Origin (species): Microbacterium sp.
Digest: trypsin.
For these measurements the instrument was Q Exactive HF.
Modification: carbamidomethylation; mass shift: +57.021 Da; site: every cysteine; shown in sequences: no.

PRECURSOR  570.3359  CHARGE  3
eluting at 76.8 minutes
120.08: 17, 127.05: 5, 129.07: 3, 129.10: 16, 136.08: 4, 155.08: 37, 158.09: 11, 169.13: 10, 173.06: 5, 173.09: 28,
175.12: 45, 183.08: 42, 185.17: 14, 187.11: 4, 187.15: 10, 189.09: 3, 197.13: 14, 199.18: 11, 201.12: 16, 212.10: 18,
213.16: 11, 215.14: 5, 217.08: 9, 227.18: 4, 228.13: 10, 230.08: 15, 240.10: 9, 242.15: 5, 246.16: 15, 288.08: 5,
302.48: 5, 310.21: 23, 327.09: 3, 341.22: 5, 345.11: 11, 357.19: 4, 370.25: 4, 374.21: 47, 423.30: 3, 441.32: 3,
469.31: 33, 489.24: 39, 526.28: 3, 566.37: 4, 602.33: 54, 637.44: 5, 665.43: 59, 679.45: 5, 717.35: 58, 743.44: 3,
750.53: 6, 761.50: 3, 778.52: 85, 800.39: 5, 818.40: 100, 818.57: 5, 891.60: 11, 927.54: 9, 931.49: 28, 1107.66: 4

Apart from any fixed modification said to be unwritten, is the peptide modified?
No reportable modification.

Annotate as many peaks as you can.
175.12: y1 +R; 246.16: y2 +A; 374.21: y3 +Q; 489.24: y4 +D; 602.33: y5 +L; 717.35: y6 +D; 818.40: y7 +T; 931.49: y8 +I; 370.25: b3 +KLQ; 469.31: b4 +V; 566.37: b5 +P; 665.43: b6 +V; 778.52: b7 +L; 891.60: b8 +I; 158.09: y1-NH3; 357.19: y3-NH3; 800.39: y7-H2O; 761.50: b7-NH3; 441.32: a4; 637.44: a6; 750.53: a7; 169.13: int VP-CO; 185.17: int VL-CO; 187.15: int IT-CO; 189.09: int TD-CO; 197.13: int VP; 199.18: int LI-CO; 213.16: int VL; 215.14: int IT; 217.08: int TD; 227.18: int LI; 228.13: int QV; 242.15: int LQ; 310.21: int PVL; 341.22: int LQV; 423.30: int PVLI

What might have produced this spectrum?
KLQVPVLITDLDQAR (99%)